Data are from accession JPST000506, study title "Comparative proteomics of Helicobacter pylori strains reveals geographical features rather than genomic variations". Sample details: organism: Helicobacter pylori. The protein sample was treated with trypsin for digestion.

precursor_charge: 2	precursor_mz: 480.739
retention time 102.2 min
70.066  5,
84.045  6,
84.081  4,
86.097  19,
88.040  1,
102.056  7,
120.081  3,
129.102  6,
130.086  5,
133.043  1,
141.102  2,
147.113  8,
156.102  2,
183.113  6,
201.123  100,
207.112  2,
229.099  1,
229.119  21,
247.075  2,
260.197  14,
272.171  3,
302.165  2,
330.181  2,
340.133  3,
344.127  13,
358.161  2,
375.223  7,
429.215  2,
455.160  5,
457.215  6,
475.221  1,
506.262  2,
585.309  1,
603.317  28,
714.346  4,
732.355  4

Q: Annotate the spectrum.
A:
147.113 y1 +K
260.197 y2 +L
375.223 y3 +D
506.262 y4 +M
603.317 y5 +P
302.165 y5++
732.355 y6 +E
229.119 b2 +DL
358.161 b3 +E
129.102 y1-H2O
130.086 y1-NH3
585.309 y5-H2O
714.346 y6-H2O
88.040 a1
201.123 a2
229.099 int PM
247.075 int MD
344.127 int PMD
457.215 int PMDL
70.066 immonium P
84.045 immonium E-H2O
84.081 immonium K-NH3
86.097 immonium L/I
102.056 immonium E

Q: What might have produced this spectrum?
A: DLEPMDLK
Estimated confidence: 0.99
Lower-ranked matches: none

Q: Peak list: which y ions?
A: y1, y2, y3, y4, y5 and y6.